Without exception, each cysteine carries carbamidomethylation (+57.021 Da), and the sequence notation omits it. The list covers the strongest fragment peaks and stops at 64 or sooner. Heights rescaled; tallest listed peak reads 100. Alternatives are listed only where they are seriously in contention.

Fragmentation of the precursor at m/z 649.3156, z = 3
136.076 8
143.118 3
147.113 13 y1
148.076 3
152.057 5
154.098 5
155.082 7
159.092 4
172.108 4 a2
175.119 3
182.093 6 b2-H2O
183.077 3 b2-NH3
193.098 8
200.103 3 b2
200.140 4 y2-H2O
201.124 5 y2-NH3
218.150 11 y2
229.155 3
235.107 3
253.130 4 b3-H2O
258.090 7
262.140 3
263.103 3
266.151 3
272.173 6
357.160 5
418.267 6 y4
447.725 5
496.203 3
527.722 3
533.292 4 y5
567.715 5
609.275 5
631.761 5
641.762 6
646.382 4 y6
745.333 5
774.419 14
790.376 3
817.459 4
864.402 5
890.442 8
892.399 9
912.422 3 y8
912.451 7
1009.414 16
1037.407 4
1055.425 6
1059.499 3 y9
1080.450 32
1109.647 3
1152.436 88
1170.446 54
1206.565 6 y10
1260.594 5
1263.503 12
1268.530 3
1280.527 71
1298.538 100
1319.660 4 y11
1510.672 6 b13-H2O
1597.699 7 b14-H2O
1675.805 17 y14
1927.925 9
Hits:
1. QAAPCVLFFDELDSIAK with a sodium ion in place of a proton (+21.982 Da) (unlocalised): 90%
Source protein: Transitional endoplasmic reticulum ATPase (Vcp, Q01853)
Location: 568-584
Protein's organism: Mus musculus

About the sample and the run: Organism(s): Mus musculus. Sample details: strain: NOD; material: pancreatic islets. The proteins had been digested by trypsin. Instrument: timsTOF. Fragments with a clear isotope pattern were recalculated as singly charged ions.